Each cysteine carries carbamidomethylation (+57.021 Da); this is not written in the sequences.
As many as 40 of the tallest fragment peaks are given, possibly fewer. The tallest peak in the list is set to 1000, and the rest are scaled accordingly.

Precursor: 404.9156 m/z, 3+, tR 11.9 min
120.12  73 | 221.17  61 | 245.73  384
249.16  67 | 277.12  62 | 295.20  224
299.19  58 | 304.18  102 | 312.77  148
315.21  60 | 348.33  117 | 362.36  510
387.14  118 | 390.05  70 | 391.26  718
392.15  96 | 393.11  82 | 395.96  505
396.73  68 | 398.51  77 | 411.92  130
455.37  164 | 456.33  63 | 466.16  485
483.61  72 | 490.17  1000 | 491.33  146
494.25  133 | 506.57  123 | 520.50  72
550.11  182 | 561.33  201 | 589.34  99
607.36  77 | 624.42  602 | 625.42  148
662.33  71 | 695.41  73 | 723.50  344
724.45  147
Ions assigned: 245.73 is y4(2+); 277.12 is b5(2+); 295.20 is y5(2+); 304.18 is y2; 312.77 is b6(2+); 362.36 is b7(2+); 391.26 is y3; 392.15 is y3 13C; 411.92 is b8(2+); 455.37 is b9(2+); 456.33 is b4; 490.17 is y4; 491.33 is y4 13C; 589.34 is y5; 607.36 is b6-NH3; 624.42 is b6; 625.42 is b6 13C; 723.50 is b7; 724.45 is b7 13C
Sequence: KLITPAVVSER [99%]
Mods: none
Theoretical neutral mass: 1211.7238 Da
Mass error: +1.0 ppm
Explained intensity: 65%
Bond coverage: 6 of 10
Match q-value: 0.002
Protein: Small ribosomal subunit protein eS25 (RPS25, P62851)
Protein's organism: Homo sapiens
Measured neutral mass: 1211.725 Da
Cleavage: one end was not made by the enzyme
Stretches of unproven order: K1-T4, E10-R11

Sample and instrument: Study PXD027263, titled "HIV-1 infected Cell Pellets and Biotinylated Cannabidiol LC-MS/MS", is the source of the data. Sample source (organism): Homo sapiens. Conditions of this sample: strain: U1 (HIV-1 infected promonocytic cell line); material: cell lysate, PMA-differentiated monocyte-derived macrophages; treatment: biotinylated cannabidiol bait; extract: streptavidin pull-down, low salt wash (TNE50 + 0.1% NP40). Digestion: trypsin. The fragmentation method was CID, and the measurements were made on Orbitrap Fusion. Low-resolution MS/MS; allow 0.5 m/z on fragment masses.